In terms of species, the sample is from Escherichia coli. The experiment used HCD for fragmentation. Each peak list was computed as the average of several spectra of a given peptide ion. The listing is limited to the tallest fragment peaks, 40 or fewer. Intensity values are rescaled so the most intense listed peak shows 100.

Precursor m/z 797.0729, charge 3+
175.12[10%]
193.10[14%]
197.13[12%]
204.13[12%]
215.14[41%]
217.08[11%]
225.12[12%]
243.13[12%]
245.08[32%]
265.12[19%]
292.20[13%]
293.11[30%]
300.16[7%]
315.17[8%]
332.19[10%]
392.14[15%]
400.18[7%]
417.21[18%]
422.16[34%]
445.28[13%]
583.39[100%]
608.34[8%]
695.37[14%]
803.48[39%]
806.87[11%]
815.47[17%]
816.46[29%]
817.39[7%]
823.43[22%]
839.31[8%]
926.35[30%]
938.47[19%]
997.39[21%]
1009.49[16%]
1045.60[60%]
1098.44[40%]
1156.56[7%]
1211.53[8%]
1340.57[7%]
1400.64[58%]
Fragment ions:
* 204.13 = y2
* 332.19 = y3
* 445.28 = y4
* 608.34 = y5
* 695.37 = y6
* 823.43 = y8
* 938.47 = y9
* 1009.49 = y10
* 1156.56 = y11
* 1400.64 = y13
* 315.17 = y3-NH3
* 815.47 = b5-H2O
* 816.46 = b5-NH3
* 392.14 = int(DEF)
Leading candidate: C[Palmitoyl]RFMGRDEFADGASYLQGK
Match probability: 0.99
PTMs: palmitoylation on C1
Chemical formula: C108H169N27O30S2
Cleavages seen: 10 of 18
Protein: Ketol-acid reductoisomerase (NADP(+)) (ilvC, P05793)
Order taken from the database: C1-R6, D7-E8, G12-A13, G18-K19